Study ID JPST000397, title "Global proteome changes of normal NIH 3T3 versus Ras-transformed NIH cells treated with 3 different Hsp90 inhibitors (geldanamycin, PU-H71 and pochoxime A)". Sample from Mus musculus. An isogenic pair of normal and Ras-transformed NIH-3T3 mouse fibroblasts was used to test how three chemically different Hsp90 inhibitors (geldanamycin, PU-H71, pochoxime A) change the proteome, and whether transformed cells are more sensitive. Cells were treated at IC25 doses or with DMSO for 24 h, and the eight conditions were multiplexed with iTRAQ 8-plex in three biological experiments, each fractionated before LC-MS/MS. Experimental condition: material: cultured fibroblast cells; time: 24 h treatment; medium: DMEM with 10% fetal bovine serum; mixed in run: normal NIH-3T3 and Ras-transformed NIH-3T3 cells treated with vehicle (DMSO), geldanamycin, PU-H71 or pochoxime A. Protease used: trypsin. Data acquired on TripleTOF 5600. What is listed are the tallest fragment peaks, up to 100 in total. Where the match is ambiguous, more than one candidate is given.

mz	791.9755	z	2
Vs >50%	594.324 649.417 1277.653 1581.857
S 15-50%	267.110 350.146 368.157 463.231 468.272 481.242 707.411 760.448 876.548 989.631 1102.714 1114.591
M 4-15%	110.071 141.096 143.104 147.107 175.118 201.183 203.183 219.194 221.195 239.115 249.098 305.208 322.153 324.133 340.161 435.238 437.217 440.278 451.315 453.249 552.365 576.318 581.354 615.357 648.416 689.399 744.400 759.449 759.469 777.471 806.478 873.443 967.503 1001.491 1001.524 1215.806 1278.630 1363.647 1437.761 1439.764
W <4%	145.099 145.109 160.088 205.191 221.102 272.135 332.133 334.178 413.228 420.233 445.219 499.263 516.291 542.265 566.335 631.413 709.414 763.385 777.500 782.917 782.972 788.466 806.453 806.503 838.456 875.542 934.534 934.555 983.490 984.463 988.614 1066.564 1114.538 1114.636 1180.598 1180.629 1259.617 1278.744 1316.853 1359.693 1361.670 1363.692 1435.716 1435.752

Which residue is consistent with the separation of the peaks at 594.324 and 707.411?
A residue mass of 113.084, that of leucine or isoleucine (L/I), matches the observed gap of 113.087.

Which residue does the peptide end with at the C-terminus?
Lysine, i.e. K.

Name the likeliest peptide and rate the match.
(ac)-SHTILLVQPTK(itraq8) (confidence 99%)

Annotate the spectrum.
110.071 immonium H
239.115 a2+
249.098 b2-H2O+
267.110 b2+
340.161 a3+
350.146 b3-H2O+
368.157 b3+
451.315 y1+
453.249 a4+
463.231 b4-H2O+
481.242 b4+
516.291 b9++
552.365 y2+
576.318 b5-H2O+
594.324 b5+
631.413 y3-H2O+
649.417 y3+
689.399 b6-H2O+
707.411 b6+
759.469 y4-H2O+
760.448 y4-NH3+
777.471 y4+
782.972 precursor-H2O++
788.466 b7-H2O+
806.478 b7+
876.548 y5+
934.534 b8+
989.631 y6+
1102.714 y7+
1114.636 b10-H2O+
1215.806 y8+
1316.853 y9+